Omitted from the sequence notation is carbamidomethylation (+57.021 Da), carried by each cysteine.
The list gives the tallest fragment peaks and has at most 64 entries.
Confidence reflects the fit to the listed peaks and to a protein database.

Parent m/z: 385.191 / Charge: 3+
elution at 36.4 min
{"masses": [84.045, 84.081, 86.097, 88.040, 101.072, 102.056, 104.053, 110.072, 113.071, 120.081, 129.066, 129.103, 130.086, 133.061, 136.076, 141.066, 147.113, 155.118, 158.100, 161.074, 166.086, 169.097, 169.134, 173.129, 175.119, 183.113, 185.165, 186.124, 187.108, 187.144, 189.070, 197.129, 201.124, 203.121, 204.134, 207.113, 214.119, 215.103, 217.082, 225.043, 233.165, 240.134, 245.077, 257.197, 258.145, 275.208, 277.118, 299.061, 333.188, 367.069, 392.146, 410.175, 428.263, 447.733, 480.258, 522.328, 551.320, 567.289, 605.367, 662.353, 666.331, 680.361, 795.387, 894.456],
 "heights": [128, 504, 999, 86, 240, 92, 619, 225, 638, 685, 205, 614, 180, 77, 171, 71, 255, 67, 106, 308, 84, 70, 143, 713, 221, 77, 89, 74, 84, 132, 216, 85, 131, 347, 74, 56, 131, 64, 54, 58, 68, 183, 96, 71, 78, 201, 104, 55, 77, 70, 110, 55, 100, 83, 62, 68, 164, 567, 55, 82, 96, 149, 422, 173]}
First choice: AGMVDEFEKK
Match confidence: near certain, 99%
Competing matches: none
Modifications: none | Formula: C50H80N12O17S | Monoisotopic mass: 1152.5485 Da | Intensity explained: 41% | Bond coverage: 7 of 9 | Species: Dicentrarchus labrax | Measured neutral mass: 1152.551 Da | Residues the ladder does not order: A1-G2, F7-E8
Identified fragments: 84.045 is imm(E-H2O), 84.081 is imm(K-NH3), 88.040 is imm(D), 101.072 is a_2, 102.056 is imm(E), 104.053 is imm(M), 120.081 is imm(F), 129.066 is b_2, 129.103 is y_1-H2O, 130.086 is y_1-NH3, 147.113 is y_1, 257.197 is y_2-H2O, 275.208 is y_2, 392.146 is internal-DEF, 447.733 is y_7++, 551.320 is y_4, 662.353 is y_5-H2O, 680.361 is y_5, 795.387 is y_6, 894.456 is y_7

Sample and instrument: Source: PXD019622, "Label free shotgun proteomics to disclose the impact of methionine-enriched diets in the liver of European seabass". Sample: Dicentrarchus labrax. The sample: material: liver; time: 85 days of feeding. Cleavage enzyme: trypsin. The instrument was Q Exactive.